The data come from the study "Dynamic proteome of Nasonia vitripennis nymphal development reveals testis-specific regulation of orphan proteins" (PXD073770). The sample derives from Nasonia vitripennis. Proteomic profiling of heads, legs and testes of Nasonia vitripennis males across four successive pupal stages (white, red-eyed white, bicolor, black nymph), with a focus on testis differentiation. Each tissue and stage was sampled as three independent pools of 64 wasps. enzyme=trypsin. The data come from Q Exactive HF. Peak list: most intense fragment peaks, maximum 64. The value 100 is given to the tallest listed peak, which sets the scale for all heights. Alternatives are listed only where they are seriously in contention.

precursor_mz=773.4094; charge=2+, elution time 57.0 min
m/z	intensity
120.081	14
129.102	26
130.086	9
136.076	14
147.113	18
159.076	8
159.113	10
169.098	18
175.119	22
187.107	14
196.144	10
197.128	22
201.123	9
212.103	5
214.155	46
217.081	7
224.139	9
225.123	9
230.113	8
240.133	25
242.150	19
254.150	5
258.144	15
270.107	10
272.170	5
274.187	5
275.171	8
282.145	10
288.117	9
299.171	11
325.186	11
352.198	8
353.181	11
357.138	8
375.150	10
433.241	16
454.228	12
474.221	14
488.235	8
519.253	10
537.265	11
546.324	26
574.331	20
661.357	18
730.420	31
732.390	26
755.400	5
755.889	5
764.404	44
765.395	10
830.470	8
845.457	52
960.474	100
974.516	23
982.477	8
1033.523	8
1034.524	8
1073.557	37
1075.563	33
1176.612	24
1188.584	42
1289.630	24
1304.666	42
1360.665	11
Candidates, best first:
1. QLGATTELADLGTQK, high, 99%
PTMs: none
Mass error: -0.2 ppm
Bonds covered: 11 of 14
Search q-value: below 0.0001
From protein: Peptidase M20 dimerisation domain-containing protein (A0A7M7HCK2)
Location: 57-71
Species: Nasonia vitripennis
Matched peaks: y1-H2O (129.102) | y1-NH3 (130.086) | y1 (147.113) | int GT (159.076) | int TQ-H2O (212.103) | a2 (214.155) | b2-H2O (224.139) | b2-NH3 (225.123) | int TQ (230.113) | b2 (242.150) | y2-NH3 (258.144) | y2 (275.171) | b3-NH3 (282.145) | b3 (299.171) | b4-H2O (352.198) | b4-NH3 (353.181) | y4 (433.241) | b5-NH3 (454.228) | y5 (546.324) | y6 (661.357) | y7 (732.390) | parent-H2O++ (764.404) | y9 (974.516) | b10-H2O (982.477) | y10 (1075.563) | y11 (1176.612) | y13 (1304.666)